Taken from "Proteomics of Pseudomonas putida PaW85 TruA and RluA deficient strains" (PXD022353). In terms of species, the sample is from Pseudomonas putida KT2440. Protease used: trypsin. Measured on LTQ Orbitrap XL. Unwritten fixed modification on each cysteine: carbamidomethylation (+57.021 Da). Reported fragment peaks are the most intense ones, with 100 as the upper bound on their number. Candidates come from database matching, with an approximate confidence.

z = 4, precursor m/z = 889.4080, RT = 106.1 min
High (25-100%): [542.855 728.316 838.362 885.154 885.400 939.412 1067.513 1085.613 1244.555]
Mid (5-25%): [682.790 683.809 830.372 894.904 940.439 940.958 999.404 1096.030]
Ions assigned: 999.40 is y9; 682.79 is y12++ +EHV; 838.36 is y15++ +PVD; 894.90 is y16++ +L; 1244.56 is y23++; 728.32 is b6; 939.41 is b8 +PN; 1067.51 is b9 +K; 683.81 is b12++ +PSD; 1096.03 is b20++; 885.15 is parent-NH3++++; 885.40 is parent-NH3++++ M+1
Match: SERPEEPNKPSDAESLLPVDEHVEEGHDAEGR
Confidence: good, 90%
Lower-ranked matches: none found
Modified residues: none | Elemental formula: C147H228N44O59 | Calculated monoisotopic mass: 3553.6193 Da | Explained intensity: 70% | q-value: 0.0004 | Protein: CDP-diacylglycerol--serine O-phosphatidyltransferase (PP_4677, Q88DZ1) | Species: Pseudomonas putida | Order not shown by the fragments: S1-E6, P7-N8, P10-D12, A13-L16, P18-D20, E21-V23, E24-R32